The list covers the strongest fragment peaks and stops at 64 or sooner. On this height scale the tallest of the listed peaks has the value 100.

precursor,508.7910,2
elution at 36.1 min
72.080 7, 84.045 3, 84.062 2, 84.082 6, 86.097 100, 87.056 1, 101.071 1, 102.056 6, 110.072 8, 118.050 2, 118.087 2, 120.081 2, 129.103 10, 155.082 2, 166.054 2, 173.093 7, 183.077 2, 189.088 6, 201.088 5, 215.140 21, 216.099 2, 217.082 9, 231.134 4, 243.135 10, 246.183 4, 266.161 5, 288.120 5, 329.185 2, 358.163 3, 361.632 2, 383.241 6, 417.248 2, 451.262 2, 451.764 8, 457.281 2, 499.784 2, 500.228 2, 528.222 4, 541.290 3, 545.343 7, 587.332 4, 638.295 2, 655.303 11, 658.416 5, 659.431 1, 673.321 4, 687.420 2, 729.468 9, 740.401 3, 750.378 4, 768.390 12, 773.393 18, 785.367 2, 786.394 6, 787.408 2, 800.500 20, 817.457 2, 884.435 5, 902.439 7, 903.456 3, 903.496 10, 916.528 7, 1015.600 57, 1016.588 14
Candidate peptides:
1. SEAALKERI: 0.95
PTMs: none; Elemental formula: C43H77N13O15; Monoisotopic mass: 1015.5662 Da; Precursor error: +1.2 ppm; Matched intensity: 36%; Bonds covered: 4 of 8; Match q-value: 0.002; Taxon: Homo sapiens; Observed mass: 1015.567 Da; Residues whose order the peaks leave open: S1-E2, A4-L5, E7-I9
Assigned peaks: 417.248 y3, 545.343 y4, 729.468 y6, 800.500 y7, 217.082 b2, 288.120 b3, 189.088 a2, 499.784 precursor-H2O++, 84.045 imm. E-H2O, 84.082 imm. K-NH3, 86.097 imm. L/I, 102.056 imm. E

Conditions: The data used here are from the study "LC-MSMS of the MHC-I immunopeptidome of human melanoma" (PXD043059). The sample comes from Homo sapiens. The sample: extract: MHC class I immunoprecipitated peptides. There was no protease digestion in this experiment. The mass spectrometer used for acquisition was orbitrap.